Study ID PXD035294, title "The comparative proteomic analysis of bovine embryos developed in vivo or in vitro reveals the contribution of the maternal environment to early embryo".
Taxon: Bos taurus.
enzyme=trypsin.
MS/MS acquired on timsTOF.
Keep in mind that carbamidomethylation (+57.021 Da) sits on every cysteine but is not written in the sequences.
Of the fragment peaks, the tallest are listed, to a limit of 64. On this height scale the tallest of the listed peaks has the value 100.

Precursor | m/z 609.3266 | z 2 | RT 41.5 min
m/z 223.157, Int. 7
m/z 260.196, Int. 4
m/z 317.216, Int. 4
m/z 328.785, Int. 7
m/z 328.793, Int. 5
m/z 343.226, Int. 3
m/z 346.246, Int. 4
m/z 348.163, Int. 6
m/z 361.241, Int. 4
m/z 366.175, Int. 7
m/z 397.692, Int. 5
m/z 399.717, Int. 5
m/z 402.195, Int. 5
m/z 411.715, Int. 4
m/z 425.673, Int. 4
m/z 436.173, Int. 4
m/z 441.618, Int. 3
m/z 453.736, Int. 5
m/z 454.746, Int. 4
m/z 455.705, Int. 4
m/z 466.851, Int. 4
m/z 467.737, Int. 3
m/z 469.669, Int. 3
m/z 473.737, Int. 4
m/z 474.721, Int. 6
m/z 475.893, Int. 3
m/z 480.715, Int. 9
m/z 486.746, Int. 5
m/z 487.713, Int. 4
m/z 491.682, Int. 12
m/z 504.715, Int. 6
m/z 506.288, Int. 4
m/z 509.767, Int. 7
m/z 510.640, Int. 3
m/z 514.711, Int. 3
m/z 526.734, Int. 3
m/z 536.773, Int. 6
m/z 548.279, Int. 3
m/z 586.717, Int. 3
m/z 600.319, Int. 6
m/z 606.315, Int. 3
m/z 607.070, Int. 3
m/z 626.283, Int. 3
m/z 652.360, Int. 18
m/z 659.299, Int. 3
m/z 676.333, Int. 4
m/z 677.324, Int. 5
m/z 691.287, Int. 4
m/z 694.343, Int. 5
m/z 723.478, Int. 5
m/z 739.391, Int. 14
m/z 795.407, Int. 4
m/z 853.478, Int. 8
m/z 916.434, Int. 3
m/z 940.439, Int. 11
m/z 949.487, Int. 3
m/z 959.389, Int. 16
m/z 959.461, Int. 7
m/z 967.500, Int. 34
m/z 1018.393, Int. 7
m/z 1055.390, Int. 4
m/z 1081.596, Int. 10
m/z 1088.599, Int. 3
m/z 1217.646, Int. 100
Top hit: HLDISQYTIK (confidence 0.99)
PTMs: none | Chemical formula: C55H88N14O17 | Calculated mass: 1216.6452 Da | Error: -5.4 ppm | Bonds covered: 7 of 9 | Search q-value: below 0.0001 | Organism: Bos taurus | Neutral mass: 1216.639 Da
Peak labels:
m/z 223.157, Int. 7 unassigned
m/z 260.196, Int. 4 y2
m/z 317.216, Int. 4 unassigned
m/z 328.785, Int. 7 unassigned
m/z 328.793, Int. 5 unassigned
m/z 343.226, Int. 3 unassigned
m/z 346.246, Int. 4 unassigned
m/z 348.163, Int. 6 b3-18
m/z 361.241, Int. 4 y3
m/z 366.175, Int. 7 b3
m/z 397.692, Int. 5 unassigned
m/z 399.717, Int. 5 unassigned
m/z 402.195, Int. 5 unassigned
m/z 411.715, Int. 4 unassigned
m/z 425.673, Int. 4 unassigned
m/z 436.173, Int. 4 unassigned
m/z 441.618, Int. 3 unassigned
m/z 453.736, Int. 5 unassigned
m/z 454.746, Int. 4 unassigned
m/z 455.705, Int. 4 unassigned
m/z 466.851, Int. 4 unassigned
m/z 467.737, Int. 3 unassigned
m/z 469.669, Int. 3 unassigned
m/z 473.737, Int. 4 unassigned
m/z 474.721, Int. 6 unassigned
m/z 475.893, Int. 3 unassigned
m/z 480.715, Int. 9 unassigned
m/z 486.746, Int. 5 unassigned
m/z 487.713, Int. 4 unassigned
m/z 491.682, Int. 12 unassigned
m/z 504.715, Int. 6 unassigned
m/z 506.288, Int. 4 y4-18
m/z 509.767, Int. 7 unassigned
m/z 510.640, Int. 3 unassigned
m/z 514.711, Int. 3 unassigned
m/z 526.734, Int. 3 unassigned
m/z 536.773, Int. 6 unassigned
m/z 548.279, Int. 3 b5-18
m/z 586.717, Int. 3 unassigned
m/z 600.319, Int. 6 prec-18^2+
m/z 606.315, Int. 3 unassigned
m/z 607.070, Int. 3 unassigned
m/z 626.283, Int. 3 unassigned
m/z 652.360, Int. 18 y5
m/z 659.299, Int. 3 unassigned
m/z 676.333, Int. 4 b6-18
m/z 677.324, Int. 5 b6-17
m/z 691.287, Int. 4 unassigned
m/z 694.343, Int. 5 b6
m/z 723.478, Int. 5 unassigned
m/z 739.391, Int. 14 y6
m/z 795.407, Int. 4 unassigned
m/z 853.478, Int. 8 unassigned
m/z 916.434, Int. 3 unassigned
m/z 940.439, Int. 11 b8-18
m/z 949.487, Int. 3 y8-18
m/z 959.389, Int. 16 unassigned
m/z 959.461, Int. 7 unassigned
m/z 967.500, Int. 34 y8
m/z 1018.393, Int. 7 unassigned
m/z 1055.390, Int. 4 unassigned
m/z 1081.596, Int. 10 unassigned
m/z 1088.599, Int. 3 unassigned
m/z 1217.646, Int. 100 prec